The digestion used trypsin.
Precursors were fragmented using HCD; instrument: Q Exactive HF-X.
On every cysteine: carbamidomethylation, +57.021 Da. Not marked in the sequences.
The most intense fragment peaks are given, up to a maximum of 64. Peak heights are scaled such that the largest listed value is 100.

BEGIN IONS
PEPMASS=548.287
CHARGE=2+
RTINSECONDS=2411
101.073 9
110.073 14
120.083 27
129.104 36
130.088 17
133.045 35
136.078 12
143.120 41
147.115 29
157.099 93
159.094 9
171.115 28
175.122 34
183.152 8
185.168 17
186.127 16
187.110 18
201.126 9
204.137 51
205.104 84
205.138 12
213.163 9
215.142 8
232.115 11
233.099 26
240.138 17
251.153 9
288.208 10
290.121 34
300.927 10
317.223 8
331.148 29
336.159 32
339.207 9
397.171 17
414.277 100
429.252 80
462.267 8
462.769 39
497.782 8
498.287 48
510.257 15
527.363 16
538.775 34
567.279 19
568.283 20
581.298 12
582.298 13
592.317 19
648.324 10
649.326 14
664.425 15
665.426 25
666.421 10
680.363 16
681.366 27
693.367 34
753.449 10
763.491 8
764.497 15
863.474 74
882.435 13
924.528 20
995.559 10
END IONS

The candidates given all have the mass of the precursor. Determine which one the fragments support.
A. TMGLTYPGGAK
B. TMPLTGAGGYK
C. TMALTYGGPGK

A
The counts of b and y ions that match are 7 for A, 3 for B and 4 for C.

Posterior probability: 98%
Fragment annotation: 147.115: y1, 429.252: y5, 592.317: y6, 693.367: y7, 863.474: y9, 233.099: b2, 290.121: b3, 129.104: y1-H2O, 130.088: y1-NH3, 201.126: y2-NH3, 205.104: a2, 136.078: imm Y
Further peaks fit a co-eluting peptide: VACVHIPLGK, 2+, precursor 547.32. Ions: 171.115: b2, 204.137: y2, 317.223: y3, 331.148: b3, 414.277: y4, 527.363: y5, 567.279: b5, 664.425: y6, 680.363: b6, 763.491: y7